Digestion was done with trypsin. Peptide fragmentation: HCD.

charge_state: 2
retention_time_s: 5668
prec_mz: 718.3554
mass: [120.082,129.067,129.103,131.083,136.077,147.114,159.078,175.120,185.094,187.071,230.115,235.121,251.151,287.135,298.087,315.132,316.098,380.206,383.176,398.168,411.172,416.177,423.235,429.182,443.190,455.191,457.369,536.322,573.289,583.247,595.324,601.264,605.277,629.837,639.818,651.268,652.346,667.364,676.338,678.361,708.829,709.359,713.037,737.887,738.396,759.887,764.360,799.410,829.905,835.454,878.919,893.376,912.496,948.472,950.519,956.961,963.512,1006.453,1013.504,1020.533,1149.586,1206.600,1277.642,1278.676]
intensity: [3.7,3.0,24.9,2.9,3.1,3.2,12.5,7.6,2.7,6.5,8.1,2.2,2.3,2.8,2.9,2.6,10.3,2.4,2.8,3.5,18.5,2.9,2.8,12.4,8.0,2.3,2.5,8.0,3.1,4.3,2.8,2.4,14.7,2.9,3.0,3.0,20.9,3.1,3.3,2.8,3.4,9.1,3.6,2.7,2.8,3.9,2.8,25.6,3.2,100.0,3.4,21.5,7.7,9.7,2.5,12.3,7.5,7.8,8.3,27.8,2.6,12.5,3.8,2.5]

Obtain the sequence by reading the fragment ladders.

Precursor m/z = 718.3554, charge = 2+, neutral mass = 1434.696 Da.

y ions, from the C-terminus, starting at water plus a proton (19.018):
y1 175.120: +156.102 = R
y3 423.235: +248.115 = possibly F + T
y4 536.322: +113.087 = L/I
y5 667.364: +131.042 = M
y6 738.396: +71.032 = A
y7 835.454: +97.058 = P
y8 963.512: +128.058 = Q
y9 1020.533: +57.021 = G
y10 1149.586: +129.053 = E
y11 1206.600: +57.014 = G
y12 1277.642: +71.042 = A
Interval from the last y ion to the full peptide (MH+): 158.06 = possibly A + S, or G + T

b ladder, starting at 1.007 for a proton, read from the N-terminus:
b2 159.078: +158.071 = possibly A + S, or G + T
b3 230.115: +71.037 = A
b4 287.135: +57.020 = G
b5 416.177: +129.042 = E
b7 601.264: +185.087 = possibly A + N, or G + Q

From these steps alone: [gap 158.071]AGEGQPAML[gap 248.115]R. Leu and Ile weigh the same, so both are written L.

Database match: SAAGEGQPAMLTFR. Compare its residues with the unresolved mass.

The gap of 158.071 is SA, calculated 158.069.
The gap of 248.115 is TF, calculated 248.116.
The peptide's calculated mass is 1434.693 Da.

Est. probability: 99%
Peak annotations: 835.454 -> y7; 1020.533 -> y9; 159.078 -> b2; 1206.600 -> y11; 709.359 -> parent-H2O 2+; 230.115 -> b3; 536.322 -> y4; 175.120 -> y1; 963.512 -> y8; 187.071 -> internal GE; 583.247 -> b7-H2O; 1277.642 -> y12; 120.082 -> imm F; 398.168 -> b5-H2O; 667.364 -> y5; 129.067 -> internal AG; 416.177 -> b5; 131.083 -> a2; 738.396 -> y6; 287.135 -> b4; 423.235 -> y3; 1149.586 -> y10; 315.132 -> internal EGQ; 601.264 -> b7; 455.191 -> b6-H2O